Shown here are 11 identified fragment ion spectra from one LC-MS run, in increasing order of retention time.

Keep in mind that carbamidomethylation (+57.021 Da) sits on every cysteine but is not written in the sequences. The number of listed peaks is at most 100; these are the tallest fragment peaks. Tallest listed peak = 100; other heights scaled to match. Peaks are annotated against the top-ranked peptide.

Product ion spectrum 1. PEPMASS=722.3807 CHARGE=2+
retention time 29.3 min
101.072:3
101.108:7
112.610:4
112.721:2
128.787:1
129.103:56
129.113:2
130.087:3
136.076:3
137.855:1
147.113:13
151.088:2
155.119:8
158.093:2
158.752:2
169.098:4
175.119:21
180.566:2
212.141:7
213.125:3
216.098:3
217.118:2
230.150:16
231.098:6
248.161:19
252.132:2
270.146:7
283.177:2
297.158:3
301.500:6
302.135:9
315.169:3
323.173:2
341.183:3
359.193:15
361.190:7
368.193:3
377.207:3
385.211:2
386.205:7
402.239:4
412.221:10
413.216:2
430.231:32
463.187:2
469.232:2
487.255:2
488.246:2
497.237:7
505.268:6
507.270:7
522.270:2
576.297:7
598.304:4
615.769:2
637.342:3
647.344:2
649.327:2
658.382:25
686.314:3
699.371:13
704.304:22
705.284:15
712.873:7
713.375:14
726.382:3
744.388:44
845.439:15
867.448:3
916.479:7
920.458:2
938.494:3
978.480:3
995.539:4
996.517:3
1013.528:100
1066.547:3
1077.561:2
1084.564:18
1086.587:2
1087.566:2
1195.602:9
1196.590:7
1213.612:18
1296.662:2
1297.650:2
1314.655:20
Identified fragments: 1013.528 is y10, 129.103 is y1-H2O, 744.388 is y7, 430.231 is b4, 1314.655 is y13, 248.161 is y2, 1213.612 is y12, 1084.564 is y11, 230.150 is b2, 359.193 is b3, 845.439 is y8, 713.375 is parent-NH3 2+, 147.113 is y1, 699.371 is b7, 412.221 is b4-H2O, 1195.602 is b12, 302.135 is int(TEA), 916.479 is y9, 712.873 is parent-H2O 2+, 1196.590 is y12-NH3, 576.297 is y5, 101.108 is a1, 507.270 is y10 2+, 497.237 is int(PAAQE), 270.146 is int(PAT), 212.141 is b2-H2O, 231.098 is int(TE), 505.268 is y4, 598.304 is b12 2+, 402.239 is a4, 169.098 is int(AP), 341.183 is b3-H2O, 377.207 is y3, 213.125 is b2-NH3, 368.193 is int(PAAQ), 938.494 is b10, 1066.547 is b11, 130.087 is y1-NH3, 996.517 is y10-NH3, 101.072 is imm(Q), 867.448 is b9, 726.382 is y7-H2O, 649.327 is y13-NH3 2+, 647.344 is y6, 487.255 is y4-H2O, 1296.662 is b13
ID: KTEAPATPAAQETK with an M+1 precursor
Assignment confidence: 0.99
Modifications: none
Calculated mass: 1441.7413 Da
Matched intensity: 75%
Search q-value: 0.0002
Protein's organism: Gallus gallus
Order not fixed by the main ion series: none

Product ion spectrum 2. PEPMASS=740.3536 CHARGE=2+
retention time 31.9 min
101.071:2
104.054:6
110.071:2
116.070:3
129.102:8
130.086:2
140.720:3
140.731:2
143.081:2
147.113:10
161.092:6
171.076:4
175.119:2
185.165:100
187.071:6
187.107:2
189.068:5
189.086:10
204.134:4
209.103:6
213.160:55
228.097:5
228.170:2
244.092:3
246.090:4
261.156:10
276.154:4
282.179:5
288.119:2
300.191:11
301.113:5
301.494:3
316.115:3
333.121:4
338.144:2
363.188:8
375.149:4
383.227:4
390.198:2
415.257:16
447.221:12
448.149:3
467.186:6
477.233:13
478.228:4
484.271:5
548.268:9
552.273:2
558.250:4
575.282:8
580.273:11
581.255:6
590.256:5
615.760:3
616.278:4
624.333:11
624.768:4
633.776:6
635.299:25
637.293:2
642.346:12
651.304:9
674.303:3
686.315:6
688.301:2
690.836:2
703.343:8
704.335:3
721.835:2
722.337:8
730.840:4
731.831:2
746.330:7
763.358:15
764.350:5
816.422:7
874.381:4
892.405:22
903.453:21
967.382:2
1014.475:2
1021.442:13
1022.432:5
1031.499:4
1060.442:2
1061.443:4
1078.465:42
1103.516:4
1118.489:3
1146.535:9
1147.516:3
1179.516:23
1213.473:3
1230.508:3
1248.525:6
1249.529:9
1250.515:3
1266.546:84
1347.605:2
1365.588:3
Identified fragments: 185.165 is a2, 1266.546 is y12, 213.160 is b2, 1078.465 is y10, 635.299 is y6, 1179.516 is y11, 892.405 is y8, 763.358 is y7, 1021.442 is y9, 477.233 is y4, 300.191 is b3, 147.113 is y1, 189.086 is int(ST), 548.268 is y5, 1249.529 is y12-NH3, 363.188 is y3, 129.102 is y1-H2O, 746.330 is y7-NH3, 187.071 is int(GE), 633.776 is y12 2+, 1248.525 is y12-H2O, 581.255 is y11-H2O 2+, 161.092 is int(ST-CO), 282.179 is b3-H2O, 590.256 is y11 2+, 375.149 is int(STGE), 730.840 is parent-H2O 2+, 624.768 is y12-H2O 2+, 171.076 is int(ST-H2O), 383.227 is b4-H2O, 276.154 is y2, 1061.443 is y10-NH3, 316.115 is int(GEE), 674.303 is y13-H2O 2+, 187.107 is int(VS), 130.086 is y1-NH3, 1347.605 is y13-H2O, 101.071 is imm(Q), 288.119 is int(TGE)
ID: LVSTGEEQSANSEK with an M+1 precursor
Assignment confidence: 0.99
Modifications: none
Calculated mass: 1477.6896 Da
Matched intensity: 64%
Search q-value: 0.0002
Protein's organism: Gallus gallus
Order not fixed by the main ion series: L1-V2

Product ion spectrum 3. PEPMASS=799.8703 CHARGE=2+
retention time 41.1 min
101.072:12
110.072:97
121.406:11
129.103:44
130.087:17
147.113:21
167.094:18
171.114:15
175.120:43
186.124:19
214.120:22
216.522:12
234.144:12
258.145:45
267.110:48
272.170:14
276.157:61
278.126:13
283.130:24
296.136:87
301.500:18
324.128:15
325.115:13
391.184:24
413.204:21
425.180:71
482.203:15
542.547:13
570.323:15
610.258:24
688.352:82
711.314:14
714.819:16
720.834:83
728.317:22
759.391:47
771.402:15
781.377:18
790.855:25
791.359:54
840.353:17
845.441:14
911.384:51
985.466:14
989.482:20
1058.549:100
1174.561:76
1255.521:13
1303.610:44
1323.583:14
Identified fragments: 110.072 is imm(H), 296.136 is b3, 720.834 is y13 2+, 688.352 is y6, 1174.561 is y11, 425.180 is b4, 276.157 is y2, 791.359 is parent-NH3 2+, 911.384 is b9, 267.110 is int(HE), 759.391 is y7, 258.145 is y2-H2O, 1303.610 is y12, 129.103 is y1-H2O, 790.855 is parent-H2O 2+, 391.184 is y3, 610.258 is b6, 147.113 is y1, 413.204 is int(PSID), 989.482 is y9, 130.087 is y1-NH3, 840.353 is b8, 482.203 is b5, 711.314 is b7, 1323.583 is b13, 278.126 is b3-H2O, 101.072 is imm(Q)
ID: SAHEGQTEAPSIDEK
Assignment confidence: 0.99
Modifications: none
Calculated mass: 1597.7220 Da
Matched intensity: 70%
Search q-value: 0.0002
Order not fixed by the main ion series: S1-A2, P10-I12

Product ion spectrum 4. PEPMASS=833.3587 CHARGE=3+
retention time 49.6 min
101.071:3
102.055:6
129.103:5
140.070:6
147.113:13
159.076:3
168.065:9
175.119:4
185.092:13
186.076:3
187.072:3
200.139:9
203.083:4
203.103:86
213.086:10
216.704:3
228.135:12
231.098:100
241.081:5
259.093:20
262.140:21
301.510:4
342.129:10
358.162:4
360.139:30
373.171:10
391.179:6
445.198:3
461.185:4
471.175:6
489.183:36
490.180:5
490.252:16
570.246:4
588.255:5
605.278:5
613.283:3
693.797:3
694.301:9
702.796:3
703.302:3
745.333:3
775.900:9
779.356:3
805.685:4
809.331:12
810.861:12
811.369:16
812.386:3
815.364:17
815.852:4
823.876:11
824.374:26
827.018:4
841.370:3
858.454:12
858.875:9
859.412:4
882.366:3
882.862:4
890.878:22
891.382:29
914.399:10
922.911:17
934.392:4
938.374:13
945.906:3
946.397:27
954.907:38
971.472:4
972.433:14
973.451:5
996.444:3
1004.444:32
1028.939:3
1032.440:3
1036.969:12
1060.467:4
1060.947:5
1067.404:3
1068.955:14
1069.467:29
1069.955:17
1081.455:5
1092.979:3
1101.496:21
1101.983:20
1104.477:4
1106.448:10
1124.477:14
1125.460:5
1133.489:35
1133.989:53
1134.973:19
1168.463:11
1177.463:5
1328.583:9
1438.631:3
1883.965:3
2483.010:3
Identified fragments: 231.098 is b2, 203.103 is a2, 1133.989 is y19 2+ isotope, 954.907 is y16 2+, 489.183 is b4, 1133.489 is y19 2+, 1004.444 is y17 2+, 360.139 is b3, 891.382 is y15 2+ isotope, 946.397 is b16 2+, 890.878 is y15 2+, 262.140 is y2, 259.093 is int(EE), 922.911 is y16-CH4SO 2+, 811.369 is y14 2+ isotope, 490.252 is y4, 1068.955 is y18 2+, 1124.477 is y19-H2O 2+, 938.374 is y8, 147.113 is y1, 228.135 is int(VQ), 810.861 is y14 2+, 809.331 is y7, 1036.969 is y18-CH4SO 2+, 1168.463 is y10, 213.086 is b2-H2O, 373.171 is y3-H2O, 342.129 is b3-H2O, 200.139 is int(VQ-CO), 858.875 is y15-CH4SO 2+, 1328.583 is b11, 471.175 is b4-H2O, 102.055 is imm(E), 391.179 is y3, 241.081 is int(EE-H2O), 588.255 is b5, 605.278 is y5, 129.103 is y1-H2O, 358.162 is int(EEV), 570.246 is b5-H2O, 461.185 is y8-NH3 2+, 1104.477 is y10-CH4SO, 1060.467 is y18-NH3 2+, 827.018 is parent-NH3 3+, 882.862 is y15-NH3 2+ isotope, 1067.404 is y9, 101.071 is imm(Q), 945.906 is y16-H2O 2+, 159.076 is int(EG-CO), 1032.440 is b8, 187.072 is int(EG), 882.366 is y15-NH3 2+, 745.333 is y7-CH4SO, 445.198 is int(QCR)
ID: TEEEVQCRPAQTEEGM[+15.9949]DVEDK with an M+2 precursor
Assignment confidence: 0.99
Modifications: oxidation on M16
Calculated mass: 2495.0428 Da
Matched intensity: 70%
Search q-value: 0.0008
Protein's organism: Gallus gallus
Order not fixed by the main ion series: T1-E2, P9-Q11, G15-M16

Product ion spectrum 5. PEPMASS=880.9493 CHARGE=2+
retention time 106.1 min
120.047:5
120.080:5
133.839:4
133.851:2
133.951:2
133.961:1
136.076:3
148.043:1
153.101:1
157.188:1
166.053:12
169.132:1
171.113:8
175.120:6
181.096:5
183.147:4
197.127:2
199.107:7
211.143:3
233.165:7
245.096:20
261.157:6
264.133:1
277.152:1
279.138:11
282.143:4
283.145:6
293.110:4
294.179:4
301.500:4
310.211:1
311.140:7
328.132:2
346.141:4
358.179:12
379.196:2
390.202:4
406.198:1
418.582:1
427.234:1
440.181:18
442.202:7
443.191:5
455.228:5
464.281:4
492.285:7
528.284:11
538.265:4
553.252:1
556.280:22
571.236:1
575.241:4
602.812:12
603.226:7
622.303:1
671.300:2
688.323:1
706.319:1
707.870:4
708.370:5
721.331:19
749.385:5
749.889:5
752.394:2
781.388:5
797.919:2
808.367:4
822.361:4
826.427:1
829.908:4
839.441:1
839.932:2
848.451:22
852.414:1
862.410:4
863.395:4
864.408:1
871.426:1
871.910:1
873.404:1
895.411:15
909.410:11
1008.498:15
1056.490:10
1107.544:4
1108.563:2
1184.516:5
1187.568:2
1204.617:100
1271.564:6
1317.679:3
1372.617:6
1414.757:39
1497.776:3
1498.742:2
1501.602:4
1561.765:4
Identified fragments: 1204.617 is y11, 1414.757 is y13, 556.280 is b5, 245.096 is int(PM[+15.9949]), 721.331 is y6, 895.411 is y8, 1008.498 is y9, 358.179 is int(M[+15.9949]PL), 602.812 is y11 2+, 528.284 is a5, 171.113 is a2, 199.107 is b2, 175.120 is y1, 455.228 is int(PM[+15.9949]PL), 443.191 is b4, 781.388 is y14 2+, 708.370 is y13 2+ isotope, 181.096 is b2-H2O, 183.147 is int(PL-CO), 829.908 is y15 2+, 282.143 is b3-CH4SO, 346.141 is b3, 808.367 is y7, 1107.544 is y10, 707.870 is y13 2+, 390.202 is y3, 538.265 is b5-H2O, 1561.765 is y14, 1317.679 is y12, 1497.776 is y14-CH4SO, 211.143 is int(PL), 379.196 is b4-CH4SO, 328.132 is b3-H2O, 752.394 is b7, 1187.568 is y11-NH3, 197.127 is int(PV), 797.919 is y15-CH4SO 2+, 310.211 is int(LPV), 169.132 is int(PV-CO), 871.426 is parent-H2O 2+
ID: TPM[+15.9949]PLPVISSTTENTR with an M+1 precursor
Assignment confidence: 0.99
Modifications: oxidation on M3
Calculated mass: 1758.8822 Da
Matched intensity: 60%
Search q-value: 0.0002
Order not fixed by the main ion series: T11-E13, N14-T15

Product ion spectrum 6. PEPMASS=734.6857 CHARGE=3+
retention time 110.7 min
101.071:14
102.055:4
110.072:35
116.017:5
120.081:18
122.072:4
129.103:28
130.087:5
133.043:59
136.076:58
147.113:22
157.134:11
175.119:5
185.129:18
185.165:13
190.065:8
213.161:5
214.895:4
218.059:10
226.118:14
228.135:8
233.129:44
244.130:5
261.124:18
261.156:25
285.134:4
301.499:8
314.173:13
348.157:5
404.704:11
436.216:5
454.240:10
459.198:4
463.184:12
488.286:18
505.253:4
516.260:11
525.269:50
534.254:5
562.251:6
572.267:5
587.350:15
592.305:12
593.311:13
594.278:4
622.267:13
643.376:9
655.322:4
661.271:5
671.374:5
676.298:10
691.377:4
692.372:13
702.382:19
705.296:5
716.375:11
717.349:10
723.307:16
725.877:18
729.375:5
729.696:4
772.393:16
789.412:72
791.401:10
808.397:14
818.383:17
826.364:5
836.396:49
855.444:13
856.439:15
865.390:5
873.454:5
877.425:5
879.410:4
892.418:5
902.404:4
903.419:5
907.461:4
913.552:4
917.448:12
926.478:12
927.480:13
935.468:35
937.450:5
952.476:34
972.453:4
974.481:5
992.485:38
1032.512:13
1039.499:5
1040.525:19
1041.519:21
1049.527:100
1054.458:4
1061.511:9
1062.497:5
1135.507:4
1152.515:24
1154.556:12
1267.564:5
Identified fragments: 1049.527 is y9, 789.412 is y7, 133.043 is imm(C(cam)), 136.076 is imm(Y), 525.269 is y9 2+, 836.396 is b7, 233.129 is int(PY-CO), 992.485 is b9, 110.072 is imm(H), 935.468 is b8, 952.476 is y8, 129.103 is y1-H2O, 261.156 is y2, 1152.515 is b10, 147.113 is y1, 702.382 is y6, 261.124 is int(PY), 488.286 is y4, 818.383 is b7-H2O, 723.307 is b6, 772.393 is y7-NH3, 587.350 is y5, 808.397 is a7, 622.267 is b5, 1032.512 is y9-NH3, 185.165 is int(LV-CO), 463.184 is int(PYSD), 917.448 is b8-H2O, 516.260 is y9-H2O 2+, 676.298 is int(PYSDVN), 218.059 is int(GC), 190.065 is int(GC-CO), 228.135 is int(NL), 562.251 is int(PYSDV), 705.296 is b6-H2O, 213.161 is int(LV), 348.157 is int(PYS), 130.087 is y1-NH3, 244.130 is y2-NH3, 974.481 is b9-H2O, 459.198 is b4
ID: YGTHYTLVGCPYSDVNLNK with an M+1 precursor
Assignment confidence: 0.99
Modifications: only the fixed ones
Calculated mass: 2200.0259 Da
Matched intensity: 66%
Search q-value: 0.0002
Protein's organism: Gallus gallus
Order not fixed by the main ion series: Y1-H4, N16-L17

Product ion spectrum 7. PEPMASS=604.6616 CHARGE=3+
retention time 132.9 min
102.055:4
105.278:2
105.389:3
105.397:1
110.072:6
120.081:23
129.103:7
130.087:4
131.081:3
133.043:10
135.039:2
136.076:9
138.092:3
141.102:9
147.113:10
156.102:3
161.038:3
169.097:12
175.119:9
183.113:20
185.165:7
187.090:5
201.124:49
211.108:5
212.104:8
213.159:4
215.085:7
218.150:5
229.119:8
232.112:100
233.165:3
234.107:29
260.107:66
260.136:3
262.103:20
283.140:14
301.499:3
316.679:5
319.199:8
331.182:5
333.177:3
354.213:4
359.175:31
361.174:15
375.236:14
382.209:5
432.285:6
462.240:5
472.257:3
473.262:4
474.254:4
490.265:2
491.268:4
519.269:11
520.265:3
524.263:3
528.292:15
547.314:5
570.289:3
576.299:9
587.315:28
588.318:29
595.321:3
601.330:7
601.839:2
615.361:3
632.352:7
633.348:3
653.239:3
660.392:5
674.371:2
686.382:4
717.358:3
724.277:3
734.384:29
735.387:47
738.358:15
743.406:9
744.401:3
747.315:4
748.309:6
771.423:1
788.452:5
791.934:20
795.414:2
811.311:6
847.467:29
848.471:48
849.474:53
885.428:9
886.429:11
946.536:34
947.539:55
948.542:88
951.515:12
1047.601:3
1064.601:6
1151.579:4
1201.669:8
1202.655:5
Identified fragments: 201.124 is a2, 791.934 is y14 2+, 528.292 is y14 3+, 951.515 is y8, 147.113 is y1, 743.406 is y13 2+, 136.076 is imm(Y), 576.299 is b10 2+, 229.119 is b2, 319.199 is y3, 1201.669 is y10, 129.103 is y1-H2O, 601.330 is y10 2+, 1064.601 is y9, 432.285 is y4, 110.072 is imm(H), 660.392 is y6, 218.150 is y2, 211.108 is b2-H2O, 788.452 is y7, 547.314 is y5, 130.087 is y1-NH3, 686.382 is y12 2+, 1151.579 is b10, 102.055 is a1, 771.423 is y7-NH3
ID: EVPNAVHLYQLDITAK with an M+1 precursor
Assignment confidence: 0.99
Modifications: none
Calculated mass: 1809.9625 Da
Matched intensity: 18%
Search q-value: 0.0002
Protein's organism: Gallus gallus
Order not fixed by the main ion series: E1-V2, A5-V6

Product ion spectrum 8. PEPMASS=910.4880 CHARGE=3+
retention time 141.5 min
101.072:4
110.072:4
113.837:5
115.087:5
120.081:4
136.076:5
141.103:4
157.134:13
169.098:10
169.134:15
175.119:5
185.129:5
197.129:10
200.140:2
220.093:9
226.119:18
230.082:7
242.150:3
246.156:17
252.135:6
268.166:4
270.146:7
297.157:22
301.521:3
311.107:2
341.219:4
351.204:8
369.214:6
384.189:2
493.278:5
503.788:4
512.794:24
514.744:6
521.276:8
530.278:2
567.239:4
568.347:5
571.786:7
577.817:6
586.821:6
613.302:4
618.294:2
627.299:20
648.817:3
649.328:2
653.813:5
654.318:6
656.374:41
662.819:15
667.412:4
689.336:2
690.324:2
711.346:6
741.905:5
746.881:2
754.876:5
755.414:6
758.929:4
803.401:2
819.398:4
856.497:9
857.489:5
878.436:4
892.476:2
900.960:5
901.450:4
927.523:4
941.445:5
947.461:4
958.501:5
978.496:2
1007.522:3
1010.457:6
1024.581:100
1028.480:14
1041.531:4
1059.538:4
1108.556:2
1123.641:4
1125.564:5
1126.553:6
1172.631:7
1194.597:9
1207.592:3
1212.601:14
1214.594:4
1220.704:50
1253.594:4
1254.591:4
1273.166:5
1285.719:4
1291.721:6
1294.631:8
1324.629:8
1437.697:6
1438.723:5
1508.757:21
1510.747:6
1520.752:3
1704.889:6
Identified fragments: 1024.581 is y10, 1220.704 is y12, 656.374 is y6, 512.794 is y10 2+, 297.157 is int(PQA), 1508.757 is b15, 226.119 is int(PQ), 246.156 is y2, 169.134 is int(PV-CO), 1212.601 is b12, 157.134 is a2, 197.129 is int(PV), 169.098 is int(AP), 856.497 is y8, 1194.597 is b12-H2O, 270.146 is int(PAT), 1704.889 is b17, 252.135 is int(PAT-H2O), 369.214 is y7-H2O 2+, 1291.721 is y13, 1437.697 is b14, 1125.564 is b11, 754.876 is b15 2+, 185.129 is b2, 493.278 is int(PQAPV), 175.119 is y1, 141.103 is int(AP-CO), 101.072 is imm(Q), 503.788 is y10-H2O 2+, 1123.641 is y11, 927.523 is y9, 758.929 is y15 2+, 901.450 is b18 2+, 110.072 is imm(H), 268.166 is int(APV), 120.081 is imm(F), 803.401 is b16 2+, 1108.556 is b11-NH3, 892.476 is b18-H2O 2+, 978.496 is b10, 384.189 is int(SPQA)
ID: AIPTVNHSGTFSPQAPVPATVPVVDAR with an M+1 precursor
Assignment confidence: 0.99
Modifications: none
Calculated mass: 2727.4344 Da
Matched intensity: 61%
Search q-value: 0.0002
Protein's organism: Gallus gallus
Order not fixed by the main ion series: A1-I2, P3-T10, P13-Q14, T20-V21, P22-D25

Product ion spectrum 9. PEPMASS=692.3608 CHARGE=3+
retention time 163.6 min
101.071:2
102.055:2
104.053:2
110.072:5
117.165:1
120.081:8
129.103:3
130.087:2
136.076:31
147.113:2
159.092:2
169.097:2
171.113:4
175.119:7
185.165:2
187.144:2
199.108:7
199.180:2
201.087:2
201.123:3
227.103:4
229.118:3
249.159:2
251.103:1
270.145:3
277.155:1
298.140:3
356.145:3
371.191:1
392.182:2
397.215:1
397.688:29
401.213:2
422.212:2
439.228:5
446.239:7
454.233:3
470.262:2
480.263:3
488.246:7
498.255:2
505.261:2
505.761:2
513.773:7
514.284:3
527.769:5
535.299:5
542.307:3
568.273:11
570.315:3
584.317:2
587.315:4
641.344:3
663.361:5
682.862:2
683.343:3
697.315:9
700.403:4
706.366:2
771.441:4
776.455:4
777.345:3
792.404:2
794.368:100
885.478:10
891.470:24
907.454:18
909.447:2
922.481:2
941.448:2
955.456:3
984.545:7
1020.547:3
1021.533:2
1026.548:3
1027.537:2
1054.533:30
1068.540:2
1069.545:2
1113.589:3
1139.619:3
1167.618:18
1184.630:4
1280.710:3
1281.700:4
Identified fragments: 794.368 is y6, 136.076 is imm(Y), 1054.533 is b10, 397.688 is y6 2+, 891.470 is b9, 907.454 is y7, 1167.618 is b11, 568.273 is y4, 697.315 is y5, 446.239 is b9 2+, 199.108 is int(PE-CO), 175.119 is y1, 535.299 is b5, 663.361 is b7, 439.228 is y3, 110.072 is imm(H), 527.769 is b10 2+, 171.113 is int(LG), 227.103 is int(PE), 1280.710 is b12, 454.233 is y7 2+, 129.103 is a2, 1020.547 is y8, 1139.619 is a11, 201.123 is int(LD-CO), 229.118 is int(LD), 777.345 is y6-NH3, 356.145 is int(PEE), 101.071 is imm(Q), 422.212 is b4, 102.055 is imm(E), 249.159 is int(YL-CO), 392.182 is int(LDY), 706.366 is y11 2+, 584.317 is b11 2+, 277.155 is int(YL)
ID: VGQHLGALDYLLPEEYTR with an M+1 precursor
Assignment confidence: 0.99
Modifications: none
Calculated mass: 2073.0531 Da
Matched intensity: 71%
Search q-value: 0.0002
Protein's organism: Gallus gallus
Order not fixed by the main ion series: V1-H4, G6-A7, L8-D9, Y16-T17

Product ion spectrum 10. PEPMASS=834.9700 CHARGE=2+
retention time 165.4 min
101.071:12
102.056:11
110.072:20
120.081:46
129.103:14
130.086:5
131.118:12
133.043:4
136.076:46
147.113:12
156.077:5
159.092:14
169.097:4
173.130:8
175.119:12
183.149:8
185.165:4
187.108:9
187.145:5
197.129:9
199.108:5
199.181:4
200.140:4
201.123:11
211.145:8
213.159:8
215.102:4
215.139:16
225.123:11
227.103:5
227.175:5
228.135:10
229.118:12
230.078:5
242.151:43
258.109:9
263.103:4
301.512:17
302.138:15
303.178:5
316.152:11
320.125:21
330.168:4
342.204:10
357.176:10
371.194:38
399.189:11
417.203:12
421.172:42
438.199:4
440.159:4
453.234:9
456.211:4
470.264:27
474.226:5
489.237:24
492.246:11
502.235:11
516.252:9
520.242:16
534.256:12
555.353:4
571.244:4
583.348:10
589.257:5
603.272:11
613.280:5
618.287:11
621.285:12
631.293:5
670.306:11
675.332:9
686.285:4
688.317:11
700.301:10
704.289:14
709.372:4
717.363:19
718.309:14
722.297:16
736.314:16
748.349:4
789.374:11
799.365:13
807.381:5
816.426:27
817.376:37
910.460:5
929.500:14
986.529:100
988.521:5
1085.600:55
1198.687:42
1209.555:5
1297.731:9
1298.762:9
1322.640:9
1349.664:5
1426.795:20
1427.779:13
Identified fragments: 986.529 is y10, 1085.600 is y11, 242.151 is b2, 1198.687 is y12, 371.194 is b3, 470.264 is b4, 816.426 is y8, 489.237 is y5, 1426.795 is y14, 717.363 is y7, 929.500 is y9, 175.119 is y1, 101.071 is imm(Q), 618.287 is y6, 102.056 is imm(E), 225.123 is b2-NH3, 357.176 is int(QEV), 583.348 is b5, 342.204 is int(EVL), 453.234 is b4-NH3, 258.109 is int(GEA), 303.178 is y3, 555.353 is a5
ID: LQEVLVGLVVEGEAGR with an M+1 precursor
Assignment confidence: 0.99
Modifications: none
Calculated mass: 1666.9254 Da
Matched intensity: 39%
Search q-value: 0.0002
Protein's organism: Gallus gallus
Order not fixed by the main ion series: L1-Q2, G12-E13, A14-G15

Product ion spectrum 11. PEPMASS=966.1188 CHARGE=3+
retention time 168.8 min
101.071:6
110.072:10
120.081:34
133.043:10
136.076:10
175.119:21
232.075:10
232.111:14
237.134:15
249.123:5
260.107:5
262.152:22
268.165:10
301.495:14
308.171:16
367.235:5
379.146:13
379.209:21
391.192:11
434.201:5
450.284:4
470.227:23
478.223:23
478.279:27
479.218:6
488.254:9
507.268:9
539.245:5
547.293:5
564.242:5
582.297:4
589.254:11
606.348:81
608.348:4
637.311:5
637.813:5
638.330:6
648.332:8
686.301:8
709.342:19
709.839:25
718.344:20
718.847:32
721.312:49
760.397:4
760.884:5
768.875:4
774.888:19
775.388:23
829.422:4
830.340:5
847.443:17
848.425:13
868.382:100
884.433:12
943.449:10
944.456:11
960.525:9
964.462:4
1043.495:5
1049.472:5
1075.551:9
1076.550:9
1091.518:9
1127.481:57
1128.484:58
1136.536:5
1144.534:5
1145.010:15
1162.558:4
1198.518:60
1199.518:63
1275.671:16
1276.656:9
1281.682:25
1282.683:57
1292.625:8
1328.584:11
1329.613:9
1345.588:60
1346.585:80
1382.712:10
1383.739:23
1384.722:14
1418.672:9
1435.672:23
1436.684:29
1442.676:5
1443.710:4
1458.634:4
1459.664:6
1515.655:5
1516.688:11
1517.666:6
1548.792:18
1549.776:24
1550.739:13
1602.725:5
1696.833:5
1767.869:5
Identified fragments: 868.382 is y7, 1346.585 is y11 isotope, 1199.518 is y10 isotope, 1198.518 is y10, 1345.588 is y11, 1128.484 is y9 isotope, 1127.481 is y9, 721.312 is y6, 120.081 is imm(F), 718.847 is b15 2+ isotope, 1436.684 is b15 isotope, 478.279 is b5, 709.839 is b15-NH3 2+, 478.223 is y4, 1435.672 is b15, 775.388 is b16 2+ isotope, 470.227 is int(PGSLD), 262.152 is y2, 379.209 is b4, 175.119 is y1, 718.344 is b15 2+, 709.342 is b15-H2O 2+, 774.888 is b16 2+, 847.443 is b9, 308.171 is b3, 237.134 is b2, 232.111 is int(CV-CO), 848.425 is b17 2+, 379.146 is int(FAC), 391.192 is y3, 589.254 is y5-NH3, 232.075 is int(AC), 133.043 is imm(C(cam)), 110.072 is imm(H), 1076.550 is b11 isotope, 1418.672 is b15-NH3, 960.525 is b10, 1075.551 is b11, 101.071 is imm(Q), 260.107 is int(CV), 1144.534 is b22 2+, 637.813 is b13-NH3 2+, 1602.725 is y14, 564.242 is y9 2+, 637.311 is b13-H2O 2+, 829.422 is b9-H2O, 450.284 is a5
ID: VHAAVQPGSLDSESGIFACVFDQSESR with an M+3 precursor
Assignment confidence: 0.99
Modifications: only the fixed ones
Calculated mass: 2892.3348 Da
Matched intensity: 66%
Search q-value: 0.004
Protein's organism: Gallus gallus
Order not fixed by the main ion series: V1-H2, Q6-S9, S12-E13, S14-G15, C19-V20

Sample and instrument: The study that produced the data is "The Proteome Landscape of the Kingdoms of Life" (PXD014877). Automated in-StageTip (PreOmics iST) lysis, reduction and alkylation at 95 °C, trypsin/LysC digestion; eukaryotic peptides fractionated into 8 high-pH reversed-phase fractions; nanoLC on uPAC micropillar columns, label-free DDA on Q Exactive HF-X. Conditions of this sample: organism: Gallus gallus; fraction: high-pH fraction 7. Enzyme used for proteolysis: trypsin. The spectra were recorded with HCD fragmentation.